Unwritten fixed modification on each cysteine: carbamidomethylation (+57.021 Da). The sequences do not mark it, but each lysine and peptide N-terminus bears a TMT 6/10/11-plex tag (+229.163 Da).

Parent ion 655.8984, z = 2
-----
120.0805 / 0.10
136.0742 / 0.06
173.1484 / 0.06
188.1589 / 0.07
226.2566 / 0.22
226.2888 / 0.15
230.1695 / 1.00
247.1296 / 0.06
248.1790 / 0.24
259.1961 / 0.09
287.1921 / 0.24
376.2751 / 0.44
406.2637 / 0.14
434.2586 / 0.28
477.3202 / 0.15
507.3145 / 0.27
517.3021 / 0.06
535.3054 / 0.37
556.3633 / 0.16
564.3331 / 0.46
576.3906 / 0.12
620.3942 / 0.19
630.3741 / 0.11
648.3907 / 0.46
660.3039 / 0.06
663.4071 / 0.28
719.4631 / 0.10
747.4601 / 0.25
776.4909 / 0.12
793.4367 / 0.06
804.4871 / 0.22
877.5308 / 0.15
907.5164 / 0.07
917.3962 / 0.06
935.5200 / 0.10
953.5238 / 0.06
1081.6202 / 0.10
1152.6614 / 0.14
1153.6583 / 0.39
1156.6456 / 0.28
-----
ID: GFTLVGMK
Confidence in the match: 99%
Theoretical neutral mass: 1309.7834 Da
Bonds covered: 7 of 7
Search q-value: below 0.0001
Taxon: Homo sapiens
Annotation: {"y(1)+ +K": 376.2751, "y(2)+ +M": 507.3145, "y(3)+ +G": 564.3331, "y(4)+ +V": 663.4071, "y(5)+ +L": 776.4909, "y(6)+ +T": 877.5308, "b(1)+ +G": 287.1921, "b(2)+ +F": 434.2586, "b(3)+ +T": 535.3054, "b(4)+ +L": 648.3907, "b(5)+ +V": 747.4601, "b(6)+ +G": 804.4871, "b(7)+ +M": 935.5200, "b(3)-H2O+": 517.3021, "b(4)-H2O+": 630.3741, "a(1)+": 259.1961, "a(2)+": 406.2637, "a(4)+": 620.3942, "a(5)+": 719.4631, "Imm-F": 120.0805, "intact tag": 230.1695}

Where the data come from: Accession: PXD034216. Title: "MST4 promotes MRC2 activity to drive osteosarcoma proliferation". Taxonomy: Homo sapiens. The sample: strain: SaOS-2; material: osteosarcoma cells; tmt mix: MST4 overexpression and empty vector control, three replicates each. Peptides were produced with trypsin as the protease. Acquired on Orbitrap Fusion with HCD.